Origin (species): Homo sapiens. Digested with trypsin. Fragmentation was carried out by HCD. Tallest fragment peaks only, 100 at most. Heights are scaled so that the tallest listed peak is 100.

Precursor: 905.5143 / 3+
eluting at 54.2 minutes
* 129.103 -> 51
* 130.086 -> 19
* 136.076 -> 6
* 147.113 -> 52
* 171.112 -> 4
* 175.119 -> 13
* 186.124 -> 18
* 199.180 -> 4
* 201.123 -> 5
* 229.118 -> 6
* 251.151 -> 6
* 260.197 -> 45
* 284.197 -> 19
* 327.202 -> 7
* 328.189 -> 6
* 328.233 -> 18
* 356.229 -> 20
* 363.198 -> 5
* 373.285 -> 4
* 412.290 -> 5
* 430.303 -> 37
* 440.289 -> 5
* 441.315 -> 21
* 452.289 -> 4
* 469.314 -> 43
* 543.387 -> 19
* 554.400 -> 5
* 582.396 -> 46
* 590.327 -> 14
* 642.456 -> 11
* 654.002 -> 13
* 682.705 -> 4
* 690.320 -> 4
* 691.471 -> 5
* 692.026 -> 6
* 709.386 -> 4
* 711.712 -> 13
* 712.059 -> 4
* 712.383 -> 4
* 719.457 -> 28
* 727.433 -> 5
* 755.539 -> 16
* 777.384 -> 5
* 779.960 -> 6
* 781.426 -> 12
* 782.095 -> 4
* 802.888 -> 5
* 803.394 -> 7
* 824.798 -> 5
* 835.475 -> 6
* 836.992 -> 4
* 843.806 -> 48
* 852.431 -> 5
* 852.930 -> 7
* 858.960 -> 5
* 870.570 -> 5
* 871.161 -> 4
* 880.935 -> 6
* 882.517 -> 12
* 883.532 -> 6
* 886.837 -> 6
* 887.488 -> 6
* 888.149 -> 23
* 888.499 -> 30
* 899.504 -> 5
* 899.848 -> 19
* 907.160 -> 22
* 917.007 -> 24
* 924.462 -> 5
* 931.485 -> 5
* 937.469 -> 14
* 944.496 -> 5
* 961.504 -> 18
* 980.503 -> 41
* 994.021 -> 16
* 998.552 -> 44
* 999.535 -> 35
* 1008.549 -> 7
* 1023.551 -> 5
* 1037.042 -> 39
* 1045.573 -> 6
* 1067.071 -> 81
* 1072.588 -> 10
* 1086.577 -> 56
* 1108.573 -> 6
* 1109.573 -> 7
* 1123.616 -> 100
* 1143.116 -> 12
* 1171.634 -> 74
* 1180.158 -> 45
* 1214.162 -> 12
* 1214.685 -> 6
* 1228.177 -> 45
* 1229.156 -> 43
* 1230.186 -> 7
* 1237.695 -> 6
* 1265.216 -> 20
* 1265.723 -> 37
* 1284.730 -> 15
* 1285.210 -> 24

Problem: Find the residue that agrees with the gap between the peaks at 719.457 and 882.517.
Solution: They sit 163.060 apart, and that matches tyrosine (Y) (residue mass 163.063).

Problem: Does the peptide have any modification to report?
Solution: No reportable modification.

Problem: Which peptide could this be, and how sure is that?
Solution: {"GKGLILHYYSEREGLQDIVIGIIK": 0.99}

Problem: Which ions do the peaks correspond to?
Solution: {"147.113": "y1", "260.197": "y2", "373.285": "y3", "430.303": "y4", "543.387": "y5", "642.456": "y6", "755.539": "y7", "870.570": "y8", "727.433": "y13(2+)", "835.475": "y15(2+)", "917.007": "y16(2+)", "998.552": "y17(2+)", "1067.071": "y18(2+)", "1123.616": "y19(2+)", "1180.158": "y20(2+)", "824.798": "y21(3+)", "1265.216": "y22(2+)", "843.806": "y22(3+)", "186.124": "b2", "356.229": "b4", "469.314": "b5", "582.396": "b6", "719.457": "b7", "882.517": "b8", "1045.573": "b9", "709.386": "b12(2+)", "858.960": "b15(2+)", "980.503": "b17(2+)", "1037.042": "b18(2+)", "1086.577": "b19(2+)", "1143.116": "b20(2+)", "1171.634": "b21(2+)", "1228.177": "b22(2+)", "1284.730": "b23(2+)", "129.103": "y1-18", "130.086": "y1-17", "412.290": "y4-18", "452.289": "b5-17", "328.233": "a4", "554.400": "a6", "899.504": "precursor-18(3+)", "899.848": "precursor-17(3+)", "171.112": "internal-GL", "201.123": "internal-DI-28", "229.118": "internal-DI", "251.151": "internal-LH", "284.197": "internal-GLI", "328.189": "internal-DIV", "136.076": "immonium Y", "1265.723": "y22(2+) M+1"}